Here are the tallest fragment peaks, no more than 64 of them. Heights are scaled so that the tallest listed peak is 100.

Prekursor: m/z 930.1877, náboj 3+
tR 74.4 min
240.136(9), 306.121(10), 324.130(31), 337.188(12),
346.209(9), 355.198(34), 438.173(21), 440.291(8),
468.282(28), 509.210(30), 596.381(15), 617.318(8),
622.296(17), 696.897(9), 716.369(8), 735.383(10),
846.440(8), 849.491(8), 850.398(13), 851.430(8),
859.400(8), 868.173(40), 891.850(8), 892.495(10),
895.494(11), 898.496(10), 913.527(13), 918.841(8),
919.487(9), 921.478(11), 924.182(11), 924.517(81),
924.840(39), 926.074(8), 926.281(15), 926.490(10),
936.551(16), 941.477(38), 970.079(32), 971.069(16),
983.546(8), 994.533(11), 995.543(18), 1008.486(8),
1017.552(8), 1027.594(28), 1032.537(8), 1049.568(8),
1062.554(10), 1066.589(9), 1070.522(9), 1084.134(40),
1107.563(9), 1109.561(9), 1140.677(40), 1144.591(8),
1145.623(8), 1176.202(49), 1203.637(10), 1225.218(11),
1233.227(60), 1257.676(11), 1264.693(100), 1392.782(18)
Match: DAHNALLDIQSSGRAKELLGQGLLLR (0.90)
Monoisotopic mass: 2787.5355 Da | Precursor error: +2.1 ppm | Bond coverage: 11 of 25 | Source protein: Eukaryotic translation initiation factor 3 subunit C (Eif3c, Q8R1B4) | Position in protein: 626-651 | Organism: Mus musculus
Fragment matches:
- b3-H2O, 306.121
- b3, 324.130
- b4, 438.173
- b5, 509.210
- b6, 622.296
- b7, 735.383
- y16 2+, 849.491
- b8, 850.398
- y24 3+, 868.173
- y25 3+, 891.850
- y17 2+, 913.527
- prec-H2O 3+, 924.182
- prec-NH3 3+, 924.517
- y18 2+, 970.079
- y19 2+, 1027.594
- y20 2+, 1084.134
- b21 2+, 1109.561
- y21 2+, 1140.677
- y22 2+, 1176.202
- y23 2+, 1233.227

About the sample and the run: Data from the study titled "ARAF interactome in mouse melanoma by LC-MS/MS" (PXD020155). The sample analysed here came from Mus musculus. Experimental condition: strain: NRAS-mutated mouse melanoma cells; material: cultured melanoma cells; medium: HAM F-12 with 10% fetal bovine serum; extract: anti-ARAF immunoprecipitation, on-bead tryptic digest. Peptides were produced with trypsin as the protease. Spectra from Q Exactive HF-X, fragmentation method HCD.